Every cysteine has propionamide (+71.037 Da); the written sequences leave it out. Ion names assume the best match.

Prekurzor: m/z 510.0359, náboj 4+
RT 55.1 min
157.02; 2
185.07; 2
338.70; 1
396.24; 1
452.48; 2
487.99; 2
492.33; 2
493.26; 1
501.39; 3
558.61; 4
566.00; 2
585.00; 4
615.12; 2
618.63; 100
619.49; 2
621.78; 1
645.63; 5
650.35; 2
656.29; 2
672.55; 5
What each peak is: 615.12 (y11++) | 672.55 (y12++) | 566.00 (y15+++) | 585.00 (y16+++) | 618.63 (y17+++)
Proposed peptide: AITGHDVDIVLASEKDIIK - 99%
Elemental formula: C90H153N23O30 | Theoretical neutral mass: 2036.1154 Da | Explained intensity: 78% | Bond coverage: 5 of 18 | Residues whose order the peaks leave open: A1-I2, H5-V7, I9-K19

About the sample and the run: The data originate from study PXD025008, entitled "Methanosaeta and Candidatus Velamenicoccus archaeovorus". Experimental condition: run type: fraction series; organism: Methanosaeta and Candidatus Velamenicoccus archaeovorus (enrichment culture); material: cells; medium: methanogenic medium with limonene as carbon source; extract: 10 000 S pellet (10kS cells); fraction: gel slice 02. Proteolytic enzyme: trypsin. Fragment spectra were generated by CID and measured on LTQ Orbitrap Velos. The fragment scans are low resolution (about ±0.5 m/z).